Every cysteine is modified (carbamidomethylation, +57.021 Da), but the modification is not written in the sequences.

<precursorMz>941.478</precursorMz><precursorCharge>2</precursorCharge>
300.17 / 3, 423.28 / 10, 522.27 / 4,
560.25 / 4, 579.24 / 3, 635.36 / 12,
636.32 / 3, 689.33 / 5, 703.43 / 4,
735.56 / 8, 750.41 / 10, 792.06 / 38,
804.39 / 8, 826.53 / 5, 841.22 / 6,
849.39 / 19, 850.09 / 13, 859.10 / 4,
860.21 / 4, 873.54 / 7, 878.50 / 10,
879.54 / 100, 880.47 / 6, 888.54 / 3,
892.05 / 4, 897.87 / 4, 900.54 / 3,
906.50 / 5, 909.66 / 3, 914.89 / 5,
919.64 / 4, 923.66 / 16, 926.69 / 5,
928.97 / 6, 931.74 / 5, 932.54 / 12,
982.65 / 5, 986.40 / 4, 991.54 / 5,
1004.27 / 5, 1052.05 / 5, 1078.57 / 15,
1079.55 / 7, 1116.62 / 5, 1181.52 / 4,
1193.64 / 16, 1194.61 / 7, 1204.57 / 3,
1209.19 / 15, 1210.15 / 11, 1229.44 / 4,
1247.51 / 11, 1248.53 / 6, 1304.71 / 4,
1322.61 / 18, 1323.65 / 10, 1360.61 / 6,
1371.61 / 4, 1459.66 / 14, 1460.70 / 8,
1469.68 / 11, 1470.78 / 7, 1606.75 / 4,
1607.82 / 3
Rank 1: SPDLFEDSLKDLVFEK
Reliability: 0.99
Mods: none | Elemental formula: C86H132N18O29 | Calculated mass: 1880.9408 Da | Backbone bonds with an ion: 13 of 15 | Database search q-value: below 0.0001 | Residues whose order the peaks leave open: S1-P2, E15-K16
Peak identities: b3+ (300.17); y3+ (423.28); y4+ (522.27); b5+ (560.25); y5+ (635.36); y5+ isotope (636.32); b6+ (689.33); y12++ (735.56); y6+ (750.41); y13++ (792.06); b7+ (804.39); y14++ (849.39); b8-H2O+ (873.54); y7+ (878.50); p-H2O++ (932.54); b9-H2O+ (986.40); y8+ (991.54); b9+ (1004.27); y9+ (1078.57); y9+ isotope (1079.55); y10+ (1193.64); y10+ isotope (1194.61); b11-H2O+ (1229.44); b11+ (1247.51); b11+ isotope (1248.53); y11-H2O+ (1304.71); y11+ (1322.61); y11+ isotope (1323.65); b12+ (1360.61); b13+ (1459.66); b13+ isotope (1460.70); y12+ (1469.68); y12+ isotope (1470.78); b14+ (1606.75); b14+ isotope (1607.82)

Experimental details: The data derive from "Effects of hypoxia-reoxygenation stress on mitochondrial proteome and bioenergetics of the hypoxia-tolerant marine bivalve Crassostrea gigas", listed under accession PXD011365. Species of origin: Magallana gigas. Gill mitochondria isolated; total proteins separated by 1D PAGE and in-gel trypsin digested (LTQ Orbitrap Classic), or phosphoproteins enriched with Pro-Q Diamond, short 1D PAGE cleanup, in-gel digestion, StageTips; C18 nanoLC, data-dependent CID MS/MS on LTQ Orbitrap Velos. Conditions of this sample: material: gill mitochondria; extract: phosphoprotein-enriched mitochondrial proteins. Protein digestion was performed with trypsin. Fragment masses are of low resolution, good to about 0.5 m/z.